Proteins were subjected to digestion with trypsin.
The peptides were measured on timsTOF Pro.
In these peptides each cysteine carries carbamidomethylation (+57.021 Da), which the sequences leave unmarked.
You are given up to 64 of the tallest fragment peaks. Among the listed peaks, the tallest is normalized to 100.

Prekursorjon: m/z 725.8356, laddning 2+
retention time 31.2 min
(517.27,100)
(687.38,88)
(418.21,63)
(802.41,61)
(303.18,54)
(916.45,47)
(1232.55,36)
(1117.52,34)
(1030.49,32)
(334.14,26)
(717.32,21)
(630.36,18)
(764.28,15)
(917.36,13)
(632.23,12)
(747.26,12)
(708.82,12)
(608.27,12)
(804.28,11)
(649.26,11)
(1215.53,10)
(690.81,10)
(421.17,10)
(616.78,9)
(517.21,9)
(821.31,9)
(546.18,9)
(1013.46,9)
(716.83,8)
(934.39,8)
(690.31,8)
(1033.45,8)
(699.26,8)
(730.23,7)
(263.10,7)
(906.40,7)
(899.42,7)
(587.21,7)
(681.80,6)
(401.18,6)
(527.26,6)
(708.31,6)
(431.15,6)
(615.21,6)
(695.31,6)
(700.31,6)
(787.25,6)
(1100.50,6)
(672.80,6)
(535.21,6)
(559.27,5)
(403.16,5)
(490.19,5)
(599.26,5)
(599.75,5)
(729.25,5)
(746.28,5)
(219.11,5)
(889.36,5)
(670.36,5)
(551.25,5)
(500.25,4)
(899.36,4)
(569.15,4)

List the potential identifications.
#1 AFDSNNDGIVDQR | 99%

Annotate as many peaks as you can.
219.11  b2
263.10  internal FD
303.18  y2
334.14  b3
401.18  y3-NH3
403.16  b4-H2O
418.21  y3
421.17  b4
431.15  internal DSNN
500.25  y4-NH3
517.21  b5-H2O
517.27  y4
535.21  b5
559.27  y10^2
608.27  y11-NH3^2
616.78  y11^2
630.36  y5
632.23  b6-NH3
649.26  b6
670.36  y6-NH3
681.80  y12-NH3^2
687.38  y6
690.31  y12^2
690.81  y12^2 13C
716.83  precursor-H2O^2
717.32  precursor-NH3^2
746.28  b7-H2O
747.26  b7-NH3
764.28  b7
802.41  y7
804.28  b8-NH3
821.31  b8
899.42  y8-NH3
906.40  a9
916.45  y8
917.36  b9-NH3
934.39  b9
1013.46  y9-NH3
1030.49  y9
1033.45  b10
1100.50  y10-NH3
1117.52  y10
1215.53  y11-NH3
1232.55  y11

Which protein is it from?
EF-hand domain-containing protein (IZO911_LOCUS19646, A0A814NIB9, Adineta steineri), residues 77 to 89; the same sequence is also encoded elsewhere (other genes: 1).

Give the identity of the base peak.
m/z 517.27: y4, the last 4 residues (VDQR), charge 1+.

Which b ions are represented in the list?
b2, b3, b4, b5, b6, b7, b8, b9 and b10.

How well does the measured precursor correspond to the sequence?
That is an error of +5.7 ppm, since the calculated m/z is 725.8315.